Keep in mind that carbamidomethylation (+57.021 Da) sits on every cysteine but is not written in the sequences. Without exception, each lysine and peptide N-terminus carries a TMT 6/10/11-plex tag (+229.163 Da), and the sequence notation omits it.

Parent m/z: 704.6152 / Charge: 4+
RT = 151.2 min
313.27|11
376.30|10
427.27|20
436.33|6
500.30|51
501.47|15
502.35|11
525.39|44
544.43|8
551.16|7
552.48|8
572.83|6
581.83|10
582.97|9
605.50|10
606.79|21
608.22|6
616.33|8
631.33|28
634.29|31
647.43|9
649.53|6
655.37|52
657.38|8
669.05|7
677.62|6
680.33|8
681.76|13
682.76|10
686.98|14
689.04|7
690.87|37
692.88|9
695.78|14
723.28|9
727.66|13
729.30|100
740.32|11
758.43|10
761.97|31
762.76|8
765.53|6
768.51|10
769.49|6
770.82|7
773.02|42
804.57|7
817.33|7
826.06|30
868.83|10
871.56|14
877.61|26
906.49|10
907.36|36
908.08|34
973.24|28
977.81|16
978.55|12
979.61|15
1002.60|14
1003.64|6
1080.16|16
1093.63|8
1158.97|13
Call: SNILTLMYQCMQDKMPEVR
Reliability: near certain
Modifications: only the fixed ones
Formula: C115[13C]8H205N29[15N]2O35S4
Mass error: +0.4 ppm
Explained intensity: 36%
Backbone bonds with an ion: 12 of 18
Protein: Transportin-1 (TNPO1, Q92973)
Protein's organism: Homo sapiens
Order not fixed by the main ion series: S1-I3, D13-K14, P16-R19
Matched peaks:
y4	500.30
y12^2+	907.36
y10^2+	761.97
y11^2+	826.06
y5	631.33
y13^2+	973.24
y15^2+	1080.16
y4 iso1	501.47
y14^3+	686.98
b7	1002.60
b6	871.56
b10^2+	727.66
b15^2+	1158.97
y9^2+	681.76
b5	758.43
y12^3+	605.50
b9^2+	647.43
y7^2+	552.48
b3	544.43
y8^2+	616.33
b4	657.38
y11^3+	551.16
b7 iso1	1003.64

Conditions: Organism of origin: Homo sapiens. The digesting enzyme was trypsin. MS/MS on Orbitrap Fusion Lumos, fragmentation by CID. The fragment scans are low resolution (about ±0.5 m/z).